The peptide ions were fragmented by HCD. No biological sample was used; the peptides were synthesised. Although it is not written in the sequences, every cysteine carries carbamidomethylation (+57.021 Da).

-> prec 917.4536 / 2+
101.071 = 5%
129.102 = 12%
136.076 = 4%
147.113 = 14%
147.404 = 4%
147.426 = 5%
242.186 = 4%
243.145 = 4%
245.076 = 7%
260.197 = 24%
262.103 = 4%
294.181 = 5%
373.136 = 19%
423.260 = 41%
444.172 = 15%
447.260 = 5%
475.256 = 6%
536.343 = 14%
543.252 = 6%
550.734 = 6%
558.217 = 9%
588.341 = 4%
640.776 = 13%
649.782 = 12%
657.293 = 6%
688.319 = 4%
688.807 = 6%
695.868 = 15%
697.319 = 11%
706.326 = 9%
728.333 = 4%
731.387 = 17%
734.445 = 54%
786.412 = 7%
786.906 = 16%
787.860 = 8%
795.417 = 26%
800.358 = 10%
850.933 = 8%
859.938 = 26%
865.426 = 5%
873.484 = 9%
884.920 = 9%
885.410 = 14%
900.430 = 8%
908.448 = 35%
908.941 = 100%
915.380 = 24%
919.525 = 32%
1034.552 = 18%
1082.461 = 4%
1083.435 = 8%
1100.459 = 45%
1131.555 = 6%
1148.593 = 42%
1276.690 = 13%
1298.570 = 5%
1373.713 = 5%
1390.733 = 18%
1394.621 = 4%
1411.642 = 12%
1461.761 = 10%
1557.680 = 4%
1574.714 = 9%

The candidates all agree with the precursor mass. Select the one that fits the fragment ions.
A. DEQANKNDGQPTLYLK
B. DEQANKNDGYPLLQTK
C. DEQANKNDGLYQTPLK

It is A, DEQANKNDGQPTLYLK. In terms of matched b and y ions, the counts are 29 for A, 17 for B and 22 for C.

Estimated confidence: 0.99
Assignments: 147.113 -> y1 | 260.197 -> y2 | 423.260 -> y3 | 536.343 -> y4 | 734.445 -> y6 | 919.525 -> y8 | 1034.552 -> y9 | 1148.593 -> y10 | 1276.690 -> y11 | 1390.733 -> y12 | 695.868 -> y12^2 | 1461.761 -> y13 | 731.387 -> y13^2 | 795.417 -> y14^2 | 859.938 -> y15^2 | 245.076 -> b2 | 373.136 -> b3 | 444.172 -> b4 | 558.217 -> b5 | 800.358 -> b7 | 915.380 -> b8 | 1100.459 -> b10 | 550.734 -> b10^2 | 1298.570 -> b12 | 649.782 -> b12^2 | 1411.642 -> b13 | 706.326 -> b13^2 | 1574.714 -> b14 | 787.860 -> b14^2 | 129.102 -> y1-H2O | 242.186 -> y2-H2O | 1373.713 -> y12-NH3 | 786.412 -> y14-H2O^2 | 786.906 -> y14-NH3^2 | 850.933 -> y15-H2O^2 | 1083.435 -> b10-NH3 | 640.776 -> b12-H2O^2 | 1394.621 -> b13-NH3 | 697.319 -> b13-H2O^2 | 1557.680 -> b14-NH3 | 908.448 -> p-H2O^2 | 908.941 -> p-NH3^2 | 243.145 -> internal-NK | 475.256 -> internal-PTLY | 588.341 -> internal-PTLYL | 101.071 -> Imm-Q | 136.076 -> Imm-Y